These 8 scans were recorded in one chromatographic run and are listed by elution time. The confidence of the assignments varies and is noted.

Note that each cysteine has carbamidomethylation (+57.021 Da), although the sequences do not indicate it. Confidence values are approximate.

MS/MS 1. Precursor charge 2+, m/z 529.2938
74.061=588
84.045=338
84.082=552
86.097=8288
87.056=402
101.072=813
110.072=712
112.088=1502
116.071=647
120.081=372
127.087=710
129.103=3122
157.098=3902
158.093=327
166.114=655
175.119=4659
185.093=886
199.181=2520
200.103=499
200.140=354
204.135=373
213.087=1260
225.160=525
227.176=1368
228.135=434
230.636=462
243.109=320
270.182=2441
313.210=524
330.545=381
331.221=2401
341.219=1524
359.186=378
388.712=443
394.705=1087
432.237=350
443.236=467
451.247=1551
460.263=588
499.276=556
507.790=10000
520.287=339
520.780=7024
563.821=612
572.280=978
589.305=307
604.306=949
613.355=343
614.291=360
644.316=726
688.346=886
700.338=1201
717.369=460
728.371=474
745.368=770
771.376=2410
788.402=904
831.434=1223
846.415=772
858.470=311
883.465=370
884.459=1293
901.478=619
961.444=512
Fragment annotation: 175.119 [y1]; 331.221 [y2]; 460.263 [y3]; 589.305 [y4]; 717.369 [y5]; 359.186 [y5^2+]; 788.402 [y6]; 394.705 [y6^2+]; 451.247 [y7^2+]; 157.098 [b1]; 270.182 [b2]; 341.219 [b3]; 883.465 [b7]; 158.093 [y1-17]; 313.210 [y2-18]; 443.236 [y3-17]; 572.280 [y4-17]; 700.338 [y5-17]; 771.376 [y6-17]; 884.459 [y7-17]; 129.103 [a1]; 520.287 [parent-18^2+]; 520.780 [parent-17^2+]; 200.103 [internal-AQ]; 84.045 [immonium E-18]; 86.097 [immonium L/I]; 101.072 [immonium Q]; 112.088 [immonium R-17]
Interpretation: (+43.01)-LLAQEERR
Confidence in the match: probable
Organism: Candidatus Nitrospira

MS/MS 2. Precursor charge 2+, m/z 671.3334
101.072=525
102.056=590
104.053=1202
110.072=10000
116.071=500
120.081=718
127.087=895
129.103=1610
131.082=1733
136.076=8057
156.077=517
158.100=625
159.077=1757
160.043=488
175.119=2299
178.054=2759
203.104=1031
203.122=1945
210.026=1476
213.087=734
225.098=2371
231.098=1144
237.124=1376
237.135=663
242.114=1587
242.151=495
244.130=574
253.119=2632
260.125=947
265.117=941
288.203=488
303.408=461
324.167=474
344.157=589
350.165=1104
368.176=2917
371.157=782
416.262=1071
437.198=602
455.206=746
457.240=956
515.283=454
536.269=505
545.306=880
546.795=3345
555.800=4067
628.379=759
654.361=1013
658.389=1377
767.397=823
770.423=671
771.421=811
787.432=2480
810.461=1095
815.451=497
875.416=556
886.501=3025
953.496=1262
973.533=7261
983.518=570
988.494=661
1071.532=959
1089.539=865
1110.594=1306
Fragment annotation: 253.119 [y2]; 767.397 [y7]; 953.496 [y9]; 159.077 [b2]; 260.125 [b3]; 875.416 [b9]; 988.494 [b10]; 1089.539 [b11]; 242.114 [b3-18]; 371.157 [b4-18]; 1071.532 [b11-18]; 536.269 [b11-18^2+]; 131.082 [a2]; 102.056 [immonium E]; 136.076 [immonium Y]
Interpretation: SATESVDKGLTYA
Confidence in the match: secure
Organism: Candidatus Nitrospira

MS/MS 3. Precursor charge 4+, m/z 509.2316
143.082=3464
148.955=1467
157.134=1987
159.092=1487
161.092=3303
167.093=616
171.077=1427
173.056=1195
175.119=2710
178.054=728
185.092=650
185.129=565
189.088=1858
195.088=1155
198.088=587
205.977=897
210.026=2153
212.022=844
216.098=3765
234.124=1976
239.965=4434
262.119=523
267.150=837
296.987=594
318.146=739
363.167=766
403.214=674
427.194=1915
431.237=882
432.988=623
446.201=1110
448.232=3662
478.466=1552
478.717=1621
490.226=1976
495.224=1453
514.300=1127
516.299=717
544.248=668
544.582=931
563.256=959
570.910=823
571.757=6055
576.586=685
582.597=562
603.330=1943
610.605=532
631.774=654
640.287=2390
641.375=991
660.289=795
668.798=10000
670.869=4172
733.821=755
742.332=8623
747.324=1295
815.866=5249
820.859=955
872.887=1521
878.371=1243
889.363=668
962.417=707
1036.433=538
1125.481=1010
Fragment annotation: 175.119 [y1]; 448.232 [y3]; 563.256 [y4]; 490.226 [y7^2+]; 571.757 [y8^2+]; 640.287 [y9^2+]; 427.194 [y9^3+]; 668.798 [y10^2+]; 446.201 [y10^3+]; 742.332 [y11^2+]; 495.224 [y11^3+]; 815.866 [y12^2+]; 544.248 [y12^3+]; 872.887 [y13^2+]; 189.088 [b2]; 962.417 [y7-17]; 1125.481 [y8-17]; 631.774 [y9-17^2+]; 660.289 [y10-17^2+]; 733.821 [y11-17^2+]; 171.077 [b2-18]; 878.371 [b14-17^2+]; 161.092 [a2]; 167.093 [internal-GH-28]; 195.088 [internal-GH]; 198.088 [internal-TN-18]; 216.098 [internal-TN]; 234.124 [internal-NF-28]; 262.119 [internal-NF]; 363.167 [internal-TNF]; 159.092 [immonium W]; 544.582 [y12^3+ iso1]
Interpretation: STTNFFGHYMERDWSR
Confidence in the match: secure
Organism: Candidatus Nitrospira

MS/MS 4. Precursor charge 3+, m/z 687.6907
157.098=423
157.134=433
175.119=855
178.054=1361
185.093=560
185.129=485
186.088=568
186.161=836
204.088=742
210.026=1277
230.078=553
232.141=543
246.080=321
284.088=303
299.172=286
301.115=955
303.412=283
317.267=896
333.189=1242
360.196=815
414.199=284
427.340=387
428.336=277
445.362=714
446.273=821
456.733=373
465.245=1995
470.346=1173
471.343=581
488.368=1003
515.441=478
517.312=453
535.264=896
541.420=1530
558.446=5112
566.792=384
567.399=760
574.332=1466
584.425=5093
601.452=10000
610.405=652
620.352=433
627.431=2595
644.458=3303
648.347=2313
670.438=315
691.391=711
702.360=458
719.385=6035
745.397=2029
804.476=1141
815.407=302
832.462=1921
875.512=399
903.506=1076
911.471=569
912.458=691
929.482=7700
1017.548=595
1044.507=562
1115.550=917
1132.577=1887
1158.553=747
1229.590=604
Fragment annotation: 175.119 [y1]; 232.141 [y2]; 333.189 [y3]; 446.273 [y4]; 517.312 [y5]; 574.332 [y6]; 745.397 [y8]; 929.482 [y10]; 465.245 [y10^2+]; 1044.507 [y11]; 1158.553 [y12]; 1229.590 [y13]; 535.264 [b4]; 648.347 [b5]; 719.385 [b6]; 360.196 [b6^2+]; 832.462 [b7]; 903.506 [b8]; 1017.548 [b9]; 1132.577 [b10]; 566.792 [b10^2+]; 815.407 [y9-17]; 911.471 [y10-18]; 912.458 [y10-17]; 456.733 [y10-17^2+]; 702.360 [b6-17]; 1115.550 [b10-17]; 620.352 [a5]; 691.391 [a6]; 804.476 [a7]; 875.512 [a8]; 157.098 [internal-PS-28]; 157.134 [internal-IA-28]; 185.093 [internal-PS]; 185.129 [internal-IA]; 186.088 [internal-AN]; 230.078 [internal-ND]; 299.172 [internal-IAN]; 301.115 [internal-AND]; 414.199 [internal-IAND]
Interpretation: (+43.01)-RAYTIAIANDPSGNGAITGR
Confidence in the match: favoured

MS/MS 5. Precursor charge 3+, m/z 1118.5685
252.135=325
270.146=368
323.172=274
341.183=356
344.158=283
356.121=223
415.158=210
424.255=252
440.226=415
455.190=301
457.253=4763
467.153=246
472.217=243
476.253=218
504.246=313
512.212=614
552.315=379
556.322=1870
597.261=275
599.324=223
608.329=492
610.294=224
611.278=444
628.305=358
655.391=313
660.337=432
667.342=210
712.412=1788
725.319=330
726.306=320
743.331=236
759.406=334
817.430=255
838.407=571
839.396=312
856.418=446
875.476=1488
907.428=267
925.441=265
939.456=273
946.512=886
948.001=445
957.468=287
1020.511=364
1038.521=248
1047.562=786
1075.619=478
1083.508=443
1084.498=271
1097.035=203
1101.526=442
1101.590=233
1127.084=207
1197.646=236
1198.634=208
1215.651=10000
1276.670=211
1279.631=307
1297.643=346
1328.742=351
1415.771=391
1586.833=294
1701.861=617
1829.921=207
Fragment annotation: 457.253 [y4]; 556.322 [y5]; 655.391 [y6]; 712.412 [y7]; 875.476 [y8]; 946.512 [y9]; 1047.562 [y10]; 1215.651 [y12]; 608.329 [y12^2+]; 1328.742 [y13]; 1415.771 [y14]; 1586.833 [y16]; 1701.861 [y17]; 1829.921 [y18]; 1127.084 [y23^2+]; 344.158 [b3]; 472.217 [b4]; 628.305 [b6]; 743.331 [b7]; 856.418 [b8]; 957.468 [b9]; 1101.526 [b11]; 1297.643 [b13]; 440.226 [y4-17]; 1197.646 [y12-18]; 1198.634 [y12-17]; 599.324 [y12-18^2+]; 1020.511 [y21-17^2+]; 455.190 [b4-17]; 512.212 [b5-17]; 610.294 [b6-18]; 611.278 [b6-17]; 725.319 [b7-18]; 726.306 [b7-17]; 838.407 [b8-18]; 839.396 [b8-17]; 939.456 [b9-18]; 1083.508 [b11-18]; 1084.498 [b11-17]; 1279.631 [b13-18]; 252.135 [internal-PAT-18]; 270.146 [internal-PAT]; 341.183 [internal-GSPV]; 415.158 [internal-QN(+0.98)GN]; 424.255 [internal-PVGGI]; 504.246 [internal-PATAY]; 552.315 [internal-PVGGIQ]
Interpretation: QSQQGVDITGSPVGGIQN(+0.98)GNSIPATAYGVVPANR
Confidence in the match: probable
Organism: Candidatus Nitrospira

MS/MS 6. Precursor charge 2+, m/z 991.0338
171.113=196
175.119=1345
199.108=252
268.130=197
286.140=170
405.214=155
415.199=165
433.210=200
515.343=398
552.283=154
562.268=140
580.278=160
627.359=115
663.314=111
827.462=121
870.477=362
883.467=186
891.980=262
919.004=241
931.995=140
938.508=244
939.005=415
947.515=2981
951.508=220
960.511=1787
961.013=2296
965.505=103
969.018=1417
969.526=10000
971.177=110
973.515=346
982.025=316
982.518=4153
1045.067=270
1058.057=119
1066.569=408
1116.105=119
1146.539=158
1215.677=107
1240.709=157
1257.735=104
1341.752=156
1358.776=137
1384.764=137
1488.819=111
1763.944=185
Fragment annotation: 175.119 [y1]; 515.343 [y4]; 891.980 [y15^2+]; 199.108 [b2]; 286.140 [b3]; 433.210 [b4]; 580.278 [b5]; 627.359 [y5-17]; 1384.764 [y12-17]; 883.467 [y15-17^2+]; 931.995 [y16-17^2+]; 268.130 [b3-18]; 415.199 [b4-18]; 562.268 [b5-18]; 663.314 [b6-18]; 171.113 [a2]; 405.214 [a4]; 552.283 [a5]; 982.025 [parent-18^2+]; 982.518 [parent-17^2+]
Interpretation: TPSFFTGSEVIK(+43.01)EAIRR
Confidence in the match: outside chance

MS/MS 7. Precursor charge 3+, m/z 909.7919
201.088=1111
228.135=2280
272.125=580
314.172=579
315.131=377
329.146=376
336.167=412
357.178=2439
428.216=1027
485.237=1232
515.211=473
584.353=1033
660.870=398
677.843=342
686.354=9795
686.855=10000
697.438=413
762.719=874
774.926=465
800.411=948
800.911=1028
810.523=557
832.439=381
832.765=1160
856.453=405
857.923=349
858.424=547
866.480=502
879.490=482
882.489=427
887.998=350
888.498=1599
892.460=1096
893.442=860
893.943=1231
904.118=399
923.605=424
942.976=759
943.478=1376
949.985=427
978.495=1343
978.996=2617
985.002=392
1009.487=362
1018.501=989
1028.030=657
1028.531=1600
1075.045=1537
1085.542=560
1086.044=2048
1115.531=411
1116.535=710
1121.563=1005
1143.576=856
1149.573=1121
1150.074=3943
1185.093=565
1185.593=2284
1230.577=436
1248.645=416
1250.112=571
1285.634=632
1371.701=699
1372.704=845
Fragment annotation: none
Interpretation: not identified

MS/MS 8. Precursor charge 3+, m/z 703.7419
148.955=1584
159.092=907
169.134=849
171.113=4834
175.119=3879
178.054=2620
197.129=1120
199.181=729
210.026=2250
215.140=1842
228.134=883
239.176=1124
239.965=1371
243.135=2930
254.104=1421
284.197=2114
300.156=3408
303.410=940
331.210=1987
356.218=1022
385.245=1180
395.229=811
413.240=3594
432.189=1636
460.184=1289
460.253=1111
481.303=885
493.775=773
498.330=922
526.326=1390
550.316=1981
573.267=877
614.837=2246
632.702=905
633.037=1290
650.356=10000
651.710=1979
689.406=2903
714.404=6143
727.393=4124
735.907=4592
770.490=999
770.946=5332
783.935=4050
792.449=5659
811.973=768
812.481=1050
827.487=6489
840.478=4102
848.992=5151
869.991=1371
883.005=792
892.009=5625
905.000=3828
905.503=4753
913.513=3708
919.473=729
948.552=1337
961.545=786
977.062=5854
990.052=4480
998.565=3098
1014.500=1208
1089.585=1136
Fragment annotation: 175.119 [y1]; 331.210 [y3]; 460.253 [y4]; 493.775 [y8^2+]; 550.316 [y9^2+]; 614.837 [y10^2+]; 650.356 [y11^2+]; 735.907 [y12^2+]; 792.449 [y13^2+]; 848.992 [y14^2+]; 913.513 [y15^2+]; 998.565 [y17^2+]; 171.113 [b2]; 284.197 [b3]; 413.240 [b4]; 526.326 [b5]; 727.393 [y6-18]; 783.935 [y13-17^2+]; 840.478 [y14-17^2+]; 905.000 [y15-17^2+]; 961.545 [y16-17^2+]; 990.052 [y17-17^2+]; 395.229 [b4-18]; 385.245 [a4]; 498.330 [a5]; 215.140 [internal-LE-28]; 243.135 [internal-LE]; 300.156 [internal-GLE]; 356.218 [internal-LEL]; 905.503 [y15-17^2+ iso1]
Interpretation: IGLELLK(+43.01)AELIQREEGVR
Confidence in the match: probable
Organism: Candidatus Nitrospira

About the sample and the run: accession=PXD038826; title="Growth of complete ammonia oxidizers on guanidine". Sample source (organism): Candidatus Nitrospira inopinata. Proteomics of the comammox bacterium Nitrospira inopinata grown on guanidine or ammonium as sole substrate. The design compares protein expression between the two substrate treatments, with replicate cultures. Digestion of the proteins employed trypsin. Acquisition details: instrument Q Exactive HF, fragmentation HCD.